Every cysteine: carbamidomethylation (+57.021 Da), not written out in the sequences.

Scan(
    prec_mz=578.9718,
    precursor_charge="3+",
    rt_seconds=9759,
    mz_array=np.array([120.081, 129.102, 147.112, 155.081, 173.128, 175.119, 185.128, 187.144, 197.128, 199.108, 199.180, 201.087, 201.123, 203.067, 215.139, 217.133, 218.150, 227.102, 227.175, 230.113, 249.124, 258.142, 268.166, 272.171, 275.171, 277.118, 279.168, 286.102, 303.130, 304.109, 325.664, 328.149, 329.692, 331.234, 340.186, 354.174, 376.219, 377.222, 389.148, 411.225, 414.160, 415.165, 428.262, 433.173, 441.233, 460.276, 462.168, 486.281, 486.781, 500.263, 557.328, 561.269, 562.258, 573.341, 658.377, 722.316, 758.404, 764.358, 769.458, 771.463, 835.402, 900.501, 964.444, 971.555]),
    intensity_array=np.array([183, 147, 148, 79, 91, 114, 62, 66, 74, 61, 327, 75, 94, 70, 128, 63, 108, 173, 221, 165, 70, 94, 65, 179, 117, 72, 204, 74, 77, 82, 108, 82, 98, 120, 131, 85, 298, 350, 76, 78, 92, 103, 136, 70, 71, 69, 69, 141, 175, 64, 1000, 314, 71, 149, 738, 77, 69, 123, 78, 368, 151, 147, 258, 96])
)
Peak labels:
y1: 147.112
y2: 218.150
y3: 331.234
y4: 460.276
y5: 557.328
y5²⁺: 279.168
y6: 658.377
y6²⁺: 329.692
y7: 771.463
y8: 900.501
b2: 227.175
b7: 764.358
b8: 835.402
b9: 964.444
y1-H2O: 129.102
y2-NH3: 201.123
a2: 199.180
int(IA): 185.128
int(IT-CO): 187.144
int(IT-H2O): 197.128
int(TP): 199.108
int(AE): 201.087
int(IT): 215.139
int(PE): 227.102
int(FE-CO): 249.124
int(FE): 277.118
int(TPE): 328.149
int(PEI): 340.186
int(PEIA): 411.225
int(EITP): 441.233
imm F: 120.081
Proposed sequence: ILFEM(ox)GGAEITPEIAK
How sure: 99%
Also possible: nothing close
Formula: C78H127N17O25S | Precursor mass error: +1.5 ppm | Bonds covered: 10 of 15 | Precursor neutral mass: 1733.894 Da | Stretches of unproven order: F3-G7

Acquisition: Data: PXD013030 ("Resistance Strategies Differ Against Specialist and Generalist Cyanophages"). Sample details: organism: Synechococcus; treatment: uninfected. The protease used was trypsin. For these measurements the instrument was Q Exactive and fragmentation was done by HCD.